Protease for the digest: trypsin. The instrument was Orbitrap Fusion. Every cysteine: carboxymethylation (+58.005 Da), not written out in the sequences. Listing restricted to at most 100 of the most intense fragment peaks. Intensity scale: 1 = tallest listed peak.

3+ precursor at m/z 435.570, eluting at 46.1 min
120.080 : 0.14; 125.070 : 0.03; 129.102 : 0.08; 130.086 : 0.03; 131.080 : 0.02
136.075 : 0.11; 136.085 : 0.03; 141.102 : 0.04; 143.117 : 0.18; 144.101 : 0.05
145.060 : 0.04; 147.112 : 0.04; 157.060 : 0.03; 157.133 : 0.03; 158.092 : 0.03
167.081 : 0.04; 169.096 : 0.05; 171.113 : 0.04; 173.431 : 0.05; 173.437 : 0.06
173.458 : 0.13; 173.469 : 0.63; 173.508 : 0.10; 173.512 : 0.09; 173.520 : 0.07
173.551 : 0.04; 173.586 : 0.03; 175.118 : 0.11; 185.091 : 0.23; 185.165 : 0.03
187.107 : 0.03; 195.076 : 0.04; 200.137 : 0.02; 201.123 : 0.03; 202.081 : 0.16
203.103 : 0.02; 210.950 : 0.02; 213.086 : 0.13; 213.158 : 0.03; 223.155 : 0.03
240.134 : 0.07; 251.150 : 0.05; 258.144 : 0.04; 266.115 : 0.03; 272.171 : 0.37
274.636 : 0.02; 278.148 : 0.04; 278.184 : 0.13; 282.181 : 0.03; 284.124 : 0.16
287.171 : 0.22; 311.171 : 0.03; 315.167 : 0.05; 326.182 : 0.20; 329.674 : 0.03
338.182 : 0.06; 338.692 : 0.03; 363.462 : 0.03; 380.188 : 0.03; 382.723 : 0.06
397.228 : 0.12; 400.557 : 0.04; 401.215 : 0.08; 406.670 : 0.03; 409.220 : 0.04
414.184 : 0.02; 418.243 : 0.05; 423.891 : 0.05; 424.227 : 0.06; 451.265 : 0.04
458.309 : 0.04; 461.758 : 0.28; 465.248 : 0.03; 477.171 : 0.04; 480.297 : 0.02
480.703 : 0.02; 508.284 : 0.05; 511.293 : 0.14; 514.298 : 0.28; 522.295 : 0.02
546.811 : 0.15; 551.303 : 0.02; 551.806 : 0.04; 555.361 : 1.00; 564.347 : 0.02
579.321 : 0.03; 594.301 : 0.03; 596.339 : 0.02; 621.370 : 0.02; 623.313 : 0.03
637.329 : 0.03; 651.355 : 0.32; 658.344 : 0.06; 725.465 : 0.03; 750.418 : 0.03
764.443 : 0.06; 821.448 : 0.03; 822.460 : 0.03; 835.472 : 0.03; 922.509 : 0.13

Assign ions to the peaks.
y2 at 272.17; y5 at 651.36; y4 at 514.30; y8^2 at 461.76; a2 at 185.09; y5^2 at 326.18; b3 at 284.12; y10^2 at 546.81; y9^2 at 511.29; b2 at 213.09; y8 at 922.51; y11^3 at 397.23; y1 at 175.12; y3 at 401.22; internal AVS-H2O at 240.13; y6 at 764.44; y6^2 at 382.72; y7^2 at 418.24; internal SALH at 409.22; internal AVS at 258.14; b2-H2O at 195.08; y1-NH3 at 158.09; y7 at 835.47; b3-H2O at 266.12

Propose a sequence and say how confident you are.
{"DPAVSALHIEPR": "almost certain"}